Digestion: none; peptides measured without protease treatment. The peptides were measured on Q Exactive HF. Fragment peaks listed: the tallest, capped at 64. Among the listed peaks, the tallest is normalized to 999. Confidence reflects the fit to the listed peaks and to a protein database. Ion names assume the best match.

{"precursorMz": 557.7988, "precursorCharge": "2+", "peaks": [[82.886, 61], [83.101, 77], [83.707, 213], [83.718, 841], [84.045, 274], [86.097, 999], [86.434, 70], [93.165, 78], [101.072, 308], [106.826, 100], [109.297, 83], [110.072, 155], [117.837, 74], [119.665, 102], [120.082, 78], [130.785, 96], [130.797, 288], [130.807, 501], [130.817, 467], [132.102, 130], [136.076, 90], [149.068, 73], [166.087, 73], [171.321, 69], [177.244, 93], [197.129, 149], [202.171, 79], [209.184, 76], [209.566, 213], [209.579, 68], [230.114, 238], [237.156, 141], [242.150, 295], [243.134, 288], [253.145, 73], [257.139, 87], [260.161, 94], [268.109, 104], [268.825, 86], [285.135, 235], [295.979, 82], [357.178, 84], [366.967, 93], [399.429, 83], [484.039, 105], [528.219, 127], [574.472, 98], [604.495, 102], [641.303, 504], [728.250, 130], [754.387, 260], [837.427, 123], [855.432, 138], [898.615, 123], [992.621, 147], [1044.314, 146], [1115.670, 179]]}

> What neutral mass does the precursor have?
It is 1113.583 Da, since (m/z − 1.00728) × 2 gives that value.

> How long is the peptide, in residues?
9 residues.

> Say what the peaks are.
132.102 y1 | 260.161 y2 | 285.135 b2 | 528.219 b4 | 641.303 b5 | 754.387 b6 | 855.432 b7 | 242.150 y2-18 | 243.134 y2-17 | 837.427 b7-18 | 257.139 a2 | 357.178 internal-NEL | 84.045 imm. E-18 | 86.097 imm. L/I | 101.072 imm. Q | 110.072 imm. H | 120.082 imm. F

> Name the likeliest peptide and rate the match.
  FHNELLTQL (prob. 99%)